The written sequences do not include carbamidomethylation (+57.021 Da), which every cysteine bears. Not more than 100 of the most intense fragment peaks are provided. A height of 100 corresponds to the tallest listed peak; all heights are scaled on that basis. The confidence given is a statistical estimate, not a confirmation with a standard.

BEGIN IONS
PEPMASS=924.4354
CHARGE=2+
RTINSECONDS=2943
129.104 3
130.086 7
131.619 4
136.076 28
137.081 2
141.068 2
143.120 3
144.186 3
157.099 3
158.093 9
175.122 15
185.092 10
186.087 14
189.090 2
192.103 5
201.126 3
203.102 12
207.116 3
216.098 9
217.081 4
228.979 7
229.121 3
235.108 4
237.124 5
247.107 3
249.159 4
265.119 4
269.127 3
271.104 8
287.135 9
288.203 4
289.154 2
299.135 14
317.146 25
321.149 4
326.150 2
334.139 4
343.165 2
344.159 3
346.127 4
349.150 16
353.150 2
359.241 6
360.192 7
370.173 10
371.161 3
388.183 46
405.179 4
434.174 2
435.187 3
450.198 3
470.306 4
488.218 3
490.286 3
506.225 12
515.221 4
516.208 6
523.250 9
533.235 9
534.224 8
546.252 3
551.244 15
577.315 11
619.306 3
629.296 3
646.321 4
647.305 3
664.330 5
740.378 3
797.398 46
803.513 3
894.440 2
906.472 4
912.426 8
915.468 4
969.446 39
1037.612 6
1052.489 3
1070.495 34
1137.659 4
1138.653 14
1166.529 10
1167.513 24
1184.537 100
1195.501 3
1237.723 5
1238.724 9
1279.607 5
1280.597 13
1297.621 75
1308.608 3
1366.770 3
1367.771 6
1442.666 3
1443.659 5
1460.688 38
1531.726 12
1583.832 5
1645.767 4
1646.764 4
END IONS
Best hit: TTNAYINTGDGYSMALR (99%)
Modified residues: none
Calculated monoisotopic mass: 1846.8520 Da
Explained intensity: 77%
Cleavages seen: 15 of 16
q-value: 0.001
Peak assignments: 136.076 -> immonium Y | 137.081 -> immonium Y iso1 | 158.093 -> y1-17 | 175.122 -> y1 | 185.092 -> b2-18 | 186.087 -> int(NA) | 203.102 -> b2 | 216.098 -> int(TN) | 235.108 -> int(AY) | 269.127 -> int(TNA-18) | 287.135 -> int(TNA) | 288.203 -> y2 | 289.154 -> a3 | 299.135 -> b3-18 | 317.146 -> b3 | 349.150 -> int(NAY) | 359.241 -> y3 | 370.173 -> b4-18 | 388.183 -> b4 | 450.198 -> int(TNAY) | 490.286 -> y4 | 523.250 -> a5 | 533.235 -> b5-18 | 534.224 -> b5-17 | 551.244 -> b5 | 577.315 -> y5 | 646.321 -> b6-18 | 647.305 -> b6-17 | 664.330 -> b6 | 740.378 -> y6 | 797.398 -> y7 | 912.426 -> y8 | 969.446 -> y9 | 1052.489 -> y10-18 | 1070.495 -> y10 | 1166.529 -> y11-18 | 1167.513 -> y11-17 | 1184.537 -> y11 | 1279.607 -> y12-18 | 1280.597 -> y12-17 | 1297.621 -> y12 | 1442.666 -> y13-18 | 1443.659 -> y13-17 | 1460.688 -> y13 | 1531.726 -> y14 | 1645.767 -> y15 | 1646.764 -> y15 iso1

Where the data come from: Conditions of this sample: organism: Metallosphaera javensis; material: whole cells; treatment: none (host monoculture). The peptides come from proteins digested with trypsin. Spectra were recorded on Orbitrap Exploris 480 using HCD fragmentation.